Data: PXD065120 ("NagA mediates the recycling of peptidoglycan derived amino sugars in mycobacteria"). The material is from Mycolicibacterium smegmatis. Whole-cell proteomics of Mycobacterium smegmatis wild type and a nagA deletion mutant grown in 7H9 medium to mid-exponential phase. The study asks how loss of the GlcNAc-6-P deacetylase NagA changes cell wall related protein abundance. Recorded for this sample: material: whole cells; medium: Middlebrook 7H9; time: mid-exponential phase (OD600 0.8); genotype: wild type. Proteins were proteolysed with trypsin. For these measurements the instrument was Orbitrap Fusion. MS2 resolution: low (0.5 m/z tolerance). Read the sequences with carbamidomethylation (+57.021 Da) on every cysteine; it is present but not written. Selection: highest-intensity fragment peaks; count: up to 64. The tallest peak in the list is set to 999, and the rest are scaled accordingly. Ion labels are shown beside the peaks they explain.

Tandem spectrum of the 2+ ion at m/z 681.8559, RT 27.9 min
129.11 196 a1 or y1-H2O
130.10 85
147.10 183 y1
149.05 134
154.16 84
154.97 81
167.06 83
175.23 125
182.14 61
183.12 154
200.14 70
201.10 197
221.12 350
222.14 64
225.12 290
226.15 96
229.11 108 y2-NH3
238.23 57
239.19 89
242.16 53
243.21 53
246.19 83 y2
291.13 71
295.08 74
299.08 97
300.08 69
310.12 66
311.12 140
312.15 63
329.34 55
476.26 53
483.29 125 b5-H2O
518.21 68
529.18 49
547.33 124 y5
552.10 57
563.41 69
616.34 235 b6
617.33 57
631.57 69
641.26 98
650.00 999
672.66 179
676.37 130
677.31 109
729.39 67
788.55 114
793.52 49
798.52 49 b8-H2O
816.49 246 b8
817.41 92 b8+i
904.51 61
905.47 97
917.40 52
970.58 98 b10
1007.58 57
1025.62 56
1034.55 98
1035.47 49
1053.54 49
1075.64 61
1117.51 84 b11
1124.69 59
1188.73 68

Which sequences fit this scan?
RGSVTDLSPGM(ox)VK
Confidence: confident
Other possibilities: nothing close

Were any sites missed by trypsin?
Missed after R1; count 1.